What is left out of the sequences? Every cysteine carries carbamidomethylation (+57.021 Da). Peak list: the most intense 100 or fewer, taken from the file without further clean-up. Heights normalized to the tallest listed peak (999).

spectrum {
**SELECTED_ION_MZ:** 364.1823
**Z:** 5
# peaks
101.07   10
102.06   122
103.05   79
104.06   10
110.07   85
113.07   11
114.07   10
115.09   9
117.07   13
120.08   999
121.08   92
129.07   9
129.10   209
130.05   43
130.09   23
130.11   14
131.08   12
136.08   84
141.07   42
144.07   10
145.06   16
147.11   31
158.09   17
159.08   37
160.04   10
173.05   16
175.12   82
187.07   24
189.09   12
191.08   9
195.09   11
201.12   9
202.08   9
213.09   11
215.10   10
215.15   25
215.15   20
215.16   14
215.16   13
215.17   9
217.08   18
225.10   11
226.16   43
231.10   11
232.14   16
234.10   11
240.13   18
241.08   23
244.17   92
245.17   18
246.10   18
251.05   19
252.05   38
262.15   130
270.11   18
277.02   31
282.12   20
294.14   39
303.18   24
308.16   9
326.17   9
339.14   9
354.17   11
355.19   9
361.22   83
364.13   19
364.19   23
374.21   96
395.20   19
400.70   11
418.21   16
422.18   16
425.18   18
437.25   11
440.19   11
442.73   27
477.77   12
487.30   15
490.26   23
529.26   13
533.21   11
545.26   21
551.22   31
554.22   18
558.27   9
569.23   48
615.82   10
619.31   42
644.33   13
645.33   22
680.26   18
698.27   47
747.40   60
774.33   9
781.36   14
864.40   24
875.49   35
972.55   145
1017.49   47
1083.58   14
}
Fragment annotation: Imm-E (102.06) | Imm-H (110.07) | internal GS-CO (117.07) | Imm-F (120.08) | Imm-F M+1 (121.08) | internal GT-CO (131.08) | internal GT-H2O (141.07) | internal GS (145.06) | y1-NH3 (158.09) | internal GT (159.08) | y1 (175.12) | internal HG (195.09) | internal TE-H2O (213.09) | b4^2 (215.10) | internal SH (225.10) | internal PK (226.16) | internal TE (231.10) | y2 (262.15) | internal GSH (282.12) | internal GSHG (339.14) | y3 (361.22) | internal HGTE (425.18) | y8-H2O^2 (477.77) | y4 (490.26) | y10^2 (615.82) | y5 (619.31) | y6 (747.40) | y7 (875.49) | y8 (972.55) | y9-H2O (1083.58)
Interpretation: FGSHGTEEPKKEEVSR, 99%
Molecular formula: C77H121N23O28
Backbone bonds with an ion: 10 of 15
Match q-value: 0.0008
Neutral mass: 1815.875 Da
Stretches of unproven order: F1-H4, G5-T6

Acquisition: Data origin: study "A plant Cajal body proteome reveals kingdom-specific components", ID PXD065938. The sample was taken from Nicotiana benthamiana. Recorded for this sample: material: leaf; extract: streptavidin-enriched biotinylated proteins; treatment: biotin labelling; method: Q Exactive HF, top7; pooled peak list. Proteins were digested with trypsin. These are deconvoluted peaks, so an ion of higher charge, the precursor included, can appear at its 1+ m/z.